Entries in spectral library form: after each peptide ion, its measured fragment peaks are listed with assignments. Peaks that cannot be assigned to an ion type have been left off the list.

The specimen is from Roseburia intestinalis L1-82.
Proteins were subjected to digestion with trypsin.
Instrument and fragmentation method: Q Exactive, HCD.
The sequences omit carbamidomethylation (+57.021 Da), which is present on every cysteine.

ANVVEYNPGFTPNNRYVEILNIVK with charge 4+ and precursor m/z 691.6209
246.181 = 48 "y2" / 257.161 = 15 "a3" / 285.155 = 90 "b3" / 302.150 = 17 "int PGF" / 313.187 = 10 "int NVV" / 328.186 = 12 "int VVE" / 341.218 = 12 "int ILN" / 359.265 = 16 "y3"
367.198 = 11 "b4-NH3" / 384.224 = 18 "b4" / 392.181 = 10 "int VEY" / 403.197 = 20 "int PGFT" / 456.281 = 13 "y4-NH3" / 473.308 = 20 "y4" / 513.264 = 16 "b5" / 524.635 = 10 "y13 3+"
586.393 = 14 "y5" / 658.698 = 30 "y17 3+" / 676.329 = 13 "b6" / 699.475 = 10 "y6" / 773.346 = 10 "b7-NH3" / 786.449 = 100 "y13 2+" / 790.369 = 14 "b7" / 828.525 = 10 "y7"
836.973 = 44 "y14 2+" / 910.507 = 40 "y15 2+" / 939.017 = 38 "y16 2+" / 978.544 = 12 "y17-H2O 2+" / 979.038 = 15 "y17-NH3 2+" / 987.544 = 81 "y17 2+"
Estimated confidence: almost certain, 99%

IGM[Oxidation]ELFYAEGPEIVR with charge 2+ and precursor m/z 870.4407
120.081 = 11 "F immonium" / 136.076 = 7 "Y immonium" / 158.092 = 2 "y1-NH3" / 171.113 = 7 "b2" / 175.119 = 19 "y1" / 205.064 = 19 "int GM[Oxidation]" / 215.139 = 4 "int EL-CO" / 227.103 = 5 "int PE"
233.165 = 5 "int LF-CO" / 243.134 = 5 "int EL" / 249.090 = 3 "int M[Oxidation]E-CO" / 254.150 = 5 "b3-CH4SO" / 259.074 = 4 "int M[Oxidation]E-H2O" / 261.159 = 9 "int LF" / 274.187 = 8 "y2" / 277.085 = 19 "int M[Oxidation]E"
284.124 = 3 "int EGP" / 318.148 = 18 "b3" / 334.106 = 30 "int GM[Oxidation]E" / 340.186 = 2 "int PEI" / 372.158 = 5 "int M[Oxidation]EL-H2O" / 382.176 = 2 "int FYA" / 383.192 = 12 "b4-CH4SO" / 387.271 = 8 "y3"
390.169 = 12 "int M[Oxidation]EL" / 390.201 = 2 "int ELF" / 419.195 = 11 "a4" / 424.223 = 2 "int LFY" / 429.179 = 4 "b4-H2O" / 447.191 = 32 "b4" / 496.276 = 11 "b5-CH4SO" / 532.280 = 11 "a5"
542.262 = 3 "b5-H2O" / 560.273 = 7 "b5" / 613.366 = 11 "y5" / 643.345 = 6 "b6-CH4SO" / 653.361 = 4 "y6-NH3" / 670.387 = 66 "y6" / 679.349 = 3 "a6" / 707.341 = 4 "b6"
781.420 = 3 "y7-H2O" / 782.409 = 2 "y7-NH3" / 799.430 = 34 "y7" / 806.411 = 2 "b7-CH4SO" / 1015.524 = 2 "y9-H2O" / 1016.508 = 2 "y9-NH3" / 1033.531 = 94 "y9" / 1162.589 = 2 "y10-H2O"
1180.599 = 100 "y10" / 1293.683 = 28 "y11" / 1404.716 = 2 "y12-H2O" / 1422.726 = 16 "y12" / 1562.785 = 2 "y14-CH4SO"
Estimated confidence: almost certain, 99%

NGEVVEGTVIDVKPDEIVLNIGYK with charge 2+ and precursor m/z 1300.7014
187.071 = 5 "int GE" / 201.123 = 4 "int TV" / 228.134 = 11 "int LN" / 229.118 = 12 "int EV" / 283.104 = 5 "b3-H2O" / 284.087 = 11 "b3-NH3" / 285.155 = 4 "int NIG" / 286.140 = 13 "int GEV"
301.114 = 100 "b3" / 310.176 = 13 "y2" / 327.202 = 4 "int VLN" / 328.186 = 8 "int EVV" / 341.181 = 6 "int KPD" / 342.129 = 12 "int PDE" / 367.197 = 47 "y3" / 372.187 = 7 "a4"
382.172 = 10 "b4-H2O" / 383.155 = 20 "b4-NH3" / 385.207 = 6 "int GEVV" / 387.187 = 5 "int VEGT" / 400.182 = 69 "b4" / 455.214 = 15 "int PDEI" / 471.257 = 4 "a5" / 480.282 = 28 "y4"
482.224 = 14 "b5-NH3" / 499.251 = 22 "b5" / 554.281 = 13 "int PDEIV" / 577.301 = 6 "y5-NH3" / 594.325 = 29 "y5" / 611.265 = 8 "b6-NH3" / 628.293 = 12 "b6" / 667.361 = 8 "int PDEIVL"
685.313 = 5 "b7" / 707.407 = 30 "y6" / 768.350 = 22 "b8-H2O" / 786.362 = 14 "b8" / 806.477 = 12 "y7" / 867.419 = 25 "b9-H2O" / 885.427 = 10 "b9" / 919.566 = 7 "y8"
987.047 = 4 "y18 2+" / 998.520 = 6 "b10" / 1048.603 = 12 "y9" / 1051.569 = 5 "y19 2+" / 1095.529 = 5 "b11-H2O" / 1113.541 = 10 "b11" / 1212.611 = 5 "b12" / 1243.665 = 7 "y23 2+"
1260.683 = 65 "y11" / 1292.185 = 11 "precursor-NH3 2+" / 1388.779 = 32 "y12" / 1470.821 = 5 "y13-NH3" / 1487.848 = 36 "y13" / 1585.856 = 5 "y14-NH3" / 1602.872 = 28 "y14" / 1715.955 = 28 "y15"
1815.018 = 10 "y16" / 1893.981 = 4 "b18" / 1916.076 = 5 "y17" / 1917.074 = 6 "y17 isotope" / 1973.095 = 16 "y18" / 2102.151 = 14 "y19" / 2121.101 = 4 "b20" / 2201.203 = 7 "y20"
Estimated confidence: almost certain, 99%

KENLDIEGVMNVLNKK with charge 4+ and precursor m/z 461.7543
129.102 = 65 "y1-H2O" / 130.086 = 7 "y1-NH3" / 147.113 = 11 "y1" / 157.097 = 9 "int GV" / 169.061 = 8 "int EG-H2O" / 186.123 = 6 "int NV-CO" / 187.071 = 17 "int EG" / 200.139 = 5 "int NL-CO"
201.123 = 14 "int LD-CO" / 214.118 = 6 "int NV" / 215.139 = 13 "int IE-CO" / 228.134 = 11 "int NL" / 229.118 = 6 "int LD" / 240.134 = 22 "b2-H2O" / 243.134 = 9 "int IE" / 243.145 = 13 "int NK"
244.092 = 5 "int EN" / 246.090 = 23 "int MN" / 257.197 = 3 "y2-H2O" / 258.145 = 12 "b2" / 268.129 = 9 "int EGV-H2O" / 275.207 = 15 "y2" / 286.139 = 11 "int EGV" / 300.155 = 6 "int IEG"
300.653 = 4 "b5 2+" / 327.202 = 7 "int NVL" / 343.161 = 6 "int NLD" / 345.159 = 13 "int VMN" / 354.177 = 7 "b3-H2O" / 355.161 = 16 "b3-NH3" / 356.229 = 5 "int LNK" / 358.227 = 6 "y6 2+"
372.187 = 32 "b3" / 372.222 = 8 "y3-NH3" / 389.250 = 25 "y3" / 415.234 = 3 "y7-NH3 2+" / 423.747 = 32 "y7 2+" / 457.276 = 6 "a4" / 467.261 = 5 "b4-H2O" / 468.244 = 12 "b4-NH3"
472.203 = 3 "int ENLD" / 473.281 = 6 "y8 2+" / 485.272 = 25 "b4" / 485.308 = 4 "y4-NH3" / 501.792 = 42 "y9 2+" / 502.334 = 33 "y4" / 557.308 = 28 "y10-H2O 2+" / 566.313 = 20 "y10 2+"
572.306 = 5 "a5" / 582.288 = 9 "b5-H2O" / 583.271 = 14 "b5-NH3" / 600.298 = 100 "b5" / 601.402 = 18 "y5" / 622.854 = 6 "y11 2+" / 685.388 = 5 "a6" / 695.370 = 4 "b6-H2O"
696.359 = 3 "b6-NH3" / 698.418 = 11 "y6-NH3" / 713.382 = 22 "b6" / 715.445 = 37 "y6" / 829.460 = 9 "y7-NH3" / 846.486 = 44 "y7" / 1002.576 = 8 "y9"
Estimated confidence: almost certain, 99%

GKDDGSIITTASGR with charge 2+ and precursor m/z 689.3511
112.087 = 2 "R-NH3 immonium" / 158.092 = 6 "y1-NH3" / 168.113 = 2 "b2-H2O" / 169.097 = 14 "b2-NH3" / 175.119 = 11 "y1" / 186.124 = 100 "b2" / 232.140 = 9 "y2" / 260.087 = 2 "int DGS"
283.140 = 20 "b3-H2O" / 301.150 = 31 "b3" / 302.145 = 2 "y3-NH3" / 319.173 = 11 "y3" / 375.114 = 3 "int DDGS" / 390.209 = 21 "y4" / 398.166 = 3 "b4-H2O" / 416.178 = 25 "b4"
473.197 = 7 "b5" / 491.257 = 26 "y5" / 542.219 = 3 "b6-H2O" / 560.229 = 8 "b6" / 592.305 = 72 "y6" / 645.317 = 6 "a7" / 655.304 = 10 "b7-H2O" / 660.836 = 6 "y13 2+"
673.313 = 13 "b7" / 680.345 = 18 "precursor-H2O 2+" / 687.376 = 3 "y7-H2O" / 705.388 = 77 "y7" / 768.380 = 3 "b8-H2O" / 786.393 = 7 "b8" / 818.472 = 37 "y8" / 905.503 = 22 "y9"
962.526 = 60 "y10" / 1059.536 = 3 "b11" / 1077.554 = 41 "y11" / 1174.565 = 8 "y12-H2O" / 1192.581 = 77 "y12"
Estimated confidence: almost certain, 99%

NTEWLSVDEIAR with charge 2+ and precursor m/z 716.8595
102.055 = 35 "E immonium" / 157.133 = 7 "int IA-CO" / 158.092 = 4 "y1-NH3" / 159.092 = 32 "W immonium" / 173.128 = 8 "int LS-CO" / 175.119 = 40 "y1" / 183.113 = 5 "int LS-H2O" / 185.128 = 7 "int IA"
188.103 = 29 "a2" / 198.087 = 26 "b2-H2O" / 199.071 = 20 "b2-NH3" / 201.123 = 12 "int LS" / 203.102 = 5 "int TE-CO" / 213.087 = 10 "int TE-H2O" / 216.098 = 100 "b2" / 217.082 = 4 "int DE-CO"
231.097 = 7 "int TE" / 243.134 = 4 "int EI" / 245.077 = 7 "int DE" / 246.156 = 11 "y2" / 288.134 = 5 "int EW-CO" / 298.118 = 6 "int EW-H2O" / 316.129 = 9 "int EW" / 327.130 = 30 "b3-H2O"
328.114 = 6 "b3-NH3" / 345.140 = 28 "b3" / 359.240 = 10 "y3" / 488.283 = 22 "y4" / 513.208 = 5 "b4-H2O" / 531.219 = 10 "b4" / 603.309 = 21 "y5" / 702.377 = 18 "y6"
789.409 = 100 "y7" / 902.494 = 64 "y8" / 1088.576 = 67 "y9" / 1199.615 = 5 "y10-H2O" / 1217.624 = 35 "y10"
Estimated confidence: almost certain, 99%